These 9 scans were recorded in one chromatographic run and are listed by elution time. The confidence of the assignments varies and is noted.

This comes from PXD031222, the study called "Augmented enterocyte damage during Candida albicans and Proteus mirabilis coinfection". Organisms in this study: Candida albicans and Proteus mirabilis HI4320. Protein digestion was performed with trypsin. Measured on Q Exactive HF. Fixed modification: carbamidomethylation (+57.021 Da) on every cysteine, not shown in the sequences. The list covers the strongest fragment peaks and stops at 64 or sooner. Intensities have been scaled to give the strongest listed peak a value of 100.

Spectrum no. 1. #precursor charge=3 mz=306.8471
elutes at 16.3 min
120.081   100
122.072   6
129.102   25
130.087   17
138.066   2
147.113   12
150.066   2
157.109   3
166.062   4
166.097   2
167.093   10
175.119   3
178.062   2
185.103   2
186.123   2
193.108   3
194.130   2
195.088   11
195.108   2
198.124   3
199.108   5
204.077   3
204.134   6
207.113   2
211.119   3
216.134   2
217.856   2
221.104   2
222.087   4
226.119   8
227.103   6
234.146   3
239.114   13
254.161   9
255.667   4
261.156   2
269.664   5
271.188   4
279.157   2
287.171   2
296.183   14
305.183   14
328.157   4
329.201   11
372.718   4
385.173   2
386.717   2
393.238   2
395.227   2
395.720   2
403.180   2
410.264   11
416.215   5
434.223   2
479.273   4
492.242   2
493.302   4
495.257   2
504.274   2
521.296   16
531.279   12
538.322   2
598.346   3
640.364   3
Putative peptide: RRPQFSK - 0.99
Matched intensity: 55%
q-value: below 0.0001
Observed mass: 917.519 Da
Order not fixed by the main ion series: none
Fragment annotation:
* 147.113 = y_1
* 234.146 = y_2
* 157.109 = b_2^2+
* 410.264 = b_3
* 538.322 = b_4
* 269.664 = b_4^2+
* 386.717 = b_6^2+
* 129.102 = y_1-H2O
* 130.087 = y_1-NH3
* 216.134 = y_2-H2O
* 492.242 = y_4-NH3
* 296.183 = b_2-NH3
* 393.238 = b_3-NH3
* 521.296 = b_4-NH3
* 198.124 = int(PQ-CO)
* 226.119 = int(PQ)
* 254.161 = int(RP)
* 120.081 = immonium F

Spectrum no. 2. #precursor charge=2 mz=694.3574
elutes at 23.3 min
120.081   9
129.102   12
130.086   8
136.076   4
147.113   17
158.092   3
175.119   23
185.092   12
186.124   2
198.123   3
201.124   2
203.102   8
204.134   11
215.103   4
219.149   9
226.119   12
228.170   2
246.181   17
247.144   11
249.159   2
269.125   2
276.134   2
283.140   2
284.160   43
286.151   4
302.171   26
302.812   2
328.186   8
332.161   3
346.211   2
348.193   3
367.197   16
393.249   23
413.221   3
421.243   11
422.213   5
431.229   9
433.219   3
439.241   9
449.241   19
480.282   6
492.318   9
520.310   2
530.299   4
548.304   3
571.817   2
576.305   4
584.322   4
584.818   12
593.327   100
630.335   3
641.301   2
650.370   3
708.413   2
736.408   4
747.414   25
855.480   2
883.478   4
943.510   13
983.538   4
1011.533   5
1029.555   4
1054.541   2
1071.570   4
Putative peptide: SDPQGRPTVFQR - 0.90
Matched intensity: 37%
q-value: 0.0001
Observed mass: 1386.700 Da
Order not fixed by the main ion series: S1-D2, P3-R6, T8-Q11
Fragment annotation:
* 175.119 = y_1
* 650.370 = y_5
* 747.414 = y_6
* 593.327 = y_10^2+
* 641.301 = b_6
* 158.092 = y_1-NH3
* 286.151 = y_2-NH3
* 433.219 = y_3-NH3
* 943.510 = y_8-NH3
* 1071.570 = y_9-NH3
* 584.322 = y_10-H2O^2+
* 584.818 = y_10-NH3^2+
* 283.140 = int(PQG)
* 348.193 = int(TVF)
* 439.241 = int(PQGR)
* 120.081 = immonium F

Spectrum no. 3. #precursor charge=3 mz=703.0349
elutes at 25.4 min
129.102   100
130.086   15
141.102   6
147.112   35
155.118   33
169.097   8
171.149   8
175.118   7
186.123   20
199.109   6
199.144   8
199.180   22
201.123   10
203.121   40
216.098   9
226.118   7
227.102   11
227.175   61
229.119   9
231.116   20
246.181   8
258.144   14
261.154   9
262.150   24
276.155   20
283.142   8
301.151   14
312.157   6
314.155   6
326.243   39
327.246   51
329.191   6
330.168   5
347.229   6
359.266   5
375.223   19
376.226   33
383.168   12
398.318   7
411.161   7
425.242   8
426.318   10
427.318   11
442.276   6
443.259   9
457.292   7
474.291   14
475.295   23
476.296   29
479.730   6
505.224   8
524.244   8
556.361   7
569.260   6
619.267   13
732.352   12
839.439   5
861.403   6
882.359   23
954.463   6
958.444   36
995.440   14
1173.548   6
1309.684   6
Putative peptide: GKDLNNGVGGLKDNNHDLVK - 0.90
Matched intensity: 25%
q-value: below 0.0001
Observed mass: 2106.083 Da
Order not fixed by the main ion series: G1-K2, L4-V8, G9-K12, N14-H16
Fragment annotation:
* 147.112 = y_1
* 246.181 = y_2
* 359.266 = y_3
* 474.291 = y_4
* 839.439 = y_7
* 954.463 = y_8
* 1309.684 = y_12
* 186.123 = b_2
* 301.151 = b_3
* 129.102 = y_1-H2O
* 130.086 = y_1-NH3
* 169.097 = b_2-NH3
* 283.142 = b_3-H2O
* 199.109 = b_4-NH3^2+
Further peaks fit a co-eluting peptide: VMTNPEINDENK, charge 2, m/z 702.33; its peaks: b_2 231.116, y_2 261.154, y_4 505.224, y_5 619.267, y_6 732.352, y_8 958.444

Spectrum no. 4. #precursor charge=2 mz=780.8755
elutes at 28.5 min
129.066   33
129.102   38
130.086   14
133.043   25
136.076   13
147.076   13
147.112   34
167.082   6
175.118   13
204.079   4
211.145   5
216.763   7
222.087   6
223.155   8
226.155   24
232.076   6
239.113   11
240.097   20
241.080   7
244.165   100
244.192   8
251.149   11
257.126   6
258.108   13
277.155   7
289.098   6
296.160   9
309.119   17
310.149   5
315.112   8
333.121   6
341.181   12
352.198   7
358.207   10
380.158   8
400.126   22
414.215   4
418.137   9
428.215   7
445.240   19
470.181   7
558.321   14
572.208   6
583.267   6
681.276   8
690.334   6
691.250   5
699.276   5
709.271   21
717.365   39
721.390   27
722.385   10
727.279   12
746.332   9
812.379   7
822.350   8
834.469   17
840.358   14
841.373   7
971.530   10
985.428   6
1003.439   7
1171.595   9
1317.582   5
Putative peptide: EQCATHIYLSNPK - 0.99
Matched intensity: 71%
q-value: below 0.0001
Observed mass: 1559.736 Da
Order not fixed by the main ion series: E1-Q2, A4-T5
Fragment annotation:
* 147.112 = y_1
* 244.165 = y_2
* 358.207 = y_3
* 445.240 = y_4
* 558.321 = y_5
* 721.390 = y_6
* 834.469 = y_7
* 971.530 = y_8
* 258.108 = b_2
* 418.137 = b_3
* 727.279 = b_6
* 840.358 = b_7
* 1003.439 = b_8
* 1317.582 = b_11
* 129.102 = y_1-H2O
* 130.086 = y_1-NH3
* 226.155 = y_2-H2O
* 341.181 = y_3-NH3
* 428.215 = y_4-NH3
* 240.097 = b_2-H2O
* 241.080 = b_2-NH3
* 400.126 = b_3-H2O
* 572.208 = b_5-H2O
* 709.271 = b_6-H2O
* 822.350 = b_7-H2O
* 985.428 = b_8-H2O
* 204.079 = int(CA-CO)
* 223.155 = int(HI-CO)
* 232.076 = int(CA)
* 239.113 = int(TH)
* 251.149 = int(HI)
* 277.155 = int(IY)
* 289.098 = int(QC)
* 310.149 = int(ATH)
* 315.112 = int(CAT-H2O)
* 333.121 = int(CAT)
* 352.198 = int(THI)
* 414.215 = int(HIY)
* 470.181 = int(CATH)
* 133.043 = immonium C(cam)
* 136.076 = immonium Y

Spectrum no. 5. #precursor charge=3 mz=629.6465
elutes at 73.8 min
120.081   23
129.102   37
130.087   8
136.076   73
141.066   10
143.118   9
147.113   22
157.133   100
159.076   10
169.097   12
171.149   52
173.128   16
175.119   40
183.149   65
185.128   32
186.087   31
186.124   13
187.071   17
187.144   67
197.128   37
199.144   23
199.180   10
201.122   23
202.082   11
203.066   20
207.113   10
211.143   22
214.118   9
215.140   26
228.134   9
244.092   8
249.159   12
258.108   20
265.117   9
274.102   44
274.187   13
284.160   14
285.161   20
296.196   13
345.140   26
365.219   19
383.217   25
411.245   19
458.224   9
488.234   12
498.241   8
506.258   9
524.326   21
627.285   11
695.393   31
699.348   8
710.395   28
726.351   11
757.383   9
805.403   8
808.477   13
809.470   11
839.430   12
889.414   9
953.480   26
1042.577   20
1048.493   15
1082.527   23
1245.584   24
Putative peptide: ALSDAALYENEGELHVR - 0.99
Matched intensity: 38%
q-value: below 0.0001
Observed mass: 1885.918 Da
Order not fixed by the main ion series: A1-L2, S3-A5, A6-L7, G12-E13
Fragment annotation:
* 175.119 = y_1
* 274.187 = y_2
* 411.245 = y_3
* 524.326 = y_4
* 710.395 = y_6
* 839.430 = y_7
* 953.480 = y_8
* 1082.527 = y_9
* 1245.584 = y_10
* 185.128 = b_2
* 458.224 = b_5
* 805.403 = b_8
* 1048.493 = b_10
* 157.133 = a_2
* 258.108 = int(DAA)
* 274.102 = int(SDA)
* 345.140 = int(SDAA)
* 136.076 = immonium Y

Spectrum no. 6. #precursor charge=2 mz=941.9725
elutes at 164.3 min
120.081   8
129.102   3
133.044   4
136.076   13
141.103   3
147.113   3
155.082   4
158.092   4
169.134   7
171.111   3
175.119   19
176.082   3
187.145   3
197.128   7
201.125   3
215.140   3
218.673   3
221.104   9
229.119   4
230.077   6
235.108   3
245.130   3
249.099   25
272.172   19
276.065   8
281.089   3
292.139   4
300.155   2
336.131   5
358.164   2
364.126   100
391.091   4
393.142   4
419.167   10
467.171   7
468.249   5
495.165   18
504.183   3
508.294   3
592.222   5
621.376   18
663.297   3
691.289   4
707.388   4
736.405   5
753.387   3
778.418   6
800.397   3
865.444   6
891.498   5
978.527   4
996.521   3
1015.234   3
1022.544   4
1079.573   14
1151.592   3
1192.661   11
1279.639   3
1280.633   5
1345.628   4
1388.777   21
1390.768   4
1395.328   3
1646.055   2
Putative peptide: [Gln->pyro-Glu]-QHDMPVLTIEDLVAYR - 0.99
Matched intensity: 67%
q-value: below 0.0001
Observed mass: 1881.930 Da
Order not fixed by the main ion series: Q1-H2, V13-Y15
Fragment annotation:
* 175.119 = y_1
* 508.294 = y_4
* 621.376 = y_5
* 736.405 = y_6
* 865.444 = y_7
* 978.527 = y_8
* 1079.573 = y_9
* 1192.661 = y_10
* 1388.777 = y_12
* 249.099 = b_2
* 364.126 = b_3
* 495.165 = b_4
* 592.222 = b_5
* 691.289 = b_6
* 158.092 = y_1-NH3
* 221.104 = a_2
* 336.131 = a_3
* 467.171 = a_4
* 663.297 = a_6
* 169.134 = int(PV-CO)
* 171.111 = int(VA)
* 187.145 = int(LT-CO)
* 197.128 = int(PV)
* 201.125 = int(DL-CO)
* 215.140 = int(LT)
* 229.119 = int(DL)
* 235.108 = int(AY)
* 358.164 = int(IED)
* 136.076 = immonium Y

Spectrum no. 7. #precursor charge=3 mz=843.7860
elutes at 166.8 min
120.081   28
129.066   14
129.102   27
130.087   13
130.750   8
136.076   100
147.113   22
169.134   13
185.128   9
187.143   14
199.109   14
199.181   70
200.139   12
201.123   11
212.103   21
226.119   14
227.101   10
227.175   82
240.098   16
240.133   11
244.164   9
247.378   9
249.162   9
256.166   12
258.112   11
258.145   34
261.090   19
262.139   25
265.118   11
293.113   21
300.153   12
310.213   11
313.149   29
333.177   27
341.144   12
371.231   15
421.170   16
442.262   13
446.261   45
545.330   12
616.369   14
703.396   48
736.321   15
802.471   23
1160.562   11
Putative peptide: LLLPNTPENTTLYEQVSAVLADK - 0.90
Matched intensity: 74%
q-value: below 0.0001
Observed mass: 2528.336 Da
Order not fixed by the main ion series: L3-Q15
Fragment annotation:
* 147.113 = y_1
* 262.139 = y_2
* 333.177 = y_3
* 446.261 = y_4
* 545.330 = y_5
* 616.369 = y_6
* 703.396 = y_7
* 802.471 = y_8
* 227.175 = b_2
* 129.102 = y_1-H2O
* 130.087 = y_1-NH3
* 199.181 = a_2
* 185.128 = int(LA)
* 199.109 = int(TP)
* 212.103 = int(PN)
* 227.101 = int(PE)
* 240.133 = int(VSA-H2O)
* 258.145 = int(VSA)
* 265.118 = int(YE-CO)
* 293.113 = int(YE)
* 300.153 = int(LAD)
* 313.149 = int(PNT)
* 341.144 = int(PEN)
* 371.231 = int(SAVL)
* 421.170 = int(YEQ)
* 136.076 = immonium Y

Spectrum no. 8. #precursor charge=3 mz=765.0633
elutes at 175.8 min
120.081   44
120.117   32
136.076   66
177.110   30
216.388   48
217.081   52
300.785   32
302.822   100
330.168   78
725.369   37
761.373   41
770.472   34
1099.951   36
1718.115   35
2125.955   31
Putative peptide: TDIIIAAFPWGAYLGEEALDK - 0.60; another sequence or form - 0.40
Observed mass: 2292.168 Da
Fragment annotation:
* 761.373 = y_7
* 217.081 = b_2
* 330.168 = b_3
* 120.081 = immonium F
* 136.076 = immonium Y

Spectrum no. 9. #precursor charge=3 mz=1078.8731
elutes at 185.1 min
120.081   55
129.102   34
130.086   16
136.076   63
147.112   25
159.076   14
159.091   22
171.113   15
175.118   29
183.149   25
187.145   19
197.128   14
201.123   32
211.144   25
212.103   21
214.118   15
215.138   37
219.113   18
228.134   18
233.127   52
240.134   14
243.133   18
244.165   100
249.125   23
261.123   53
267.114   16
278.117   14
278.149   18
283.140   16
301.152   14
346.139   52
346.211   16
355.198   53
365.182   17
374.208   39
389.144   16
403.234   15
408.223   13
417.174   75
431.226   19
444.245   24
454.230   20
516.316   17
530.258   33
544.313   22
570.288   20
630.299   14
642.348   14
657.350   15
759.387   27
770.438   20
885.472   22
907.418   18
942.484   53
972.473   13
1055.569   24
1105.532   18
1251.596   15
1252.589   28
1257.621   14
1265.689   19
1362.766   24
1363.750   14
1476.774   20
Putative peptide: GLPYISVMTDPTMGGVSASLAMLGDINVAEPK - 0.90
Matched intensity: 37%
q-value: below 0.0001
Observed mass: 3233.597 Da
Order not fixed by the main ion series: G1-L2, P3-Y4, S6-M22, N27-V28, A29-E30
Fragment annotation:
* 147.112 = y_1
* 244.165 = y_2
* 444.245 = y_4
* 657.350 = y_6
* 770.438 = y_7
* 885.472 = y_8
* 942.484 = y_9
* 1055.569 = y_10
* 171.113 = b_2
* 431.226 = b_4
* 544.313 = b_5
* 129.102 = y_1-H2O
* 130.086 = y_1-NH3
* 355.198 = y_3-H2O
* 1257.621 = b_12-H2O
* 403.234 = a_4
* 516.316 = a_5
* 214.118 = int(GGV)
* 301.152 = int(GGVS)
* 374.208 = int(LPY)
* 136.076 = immonium Y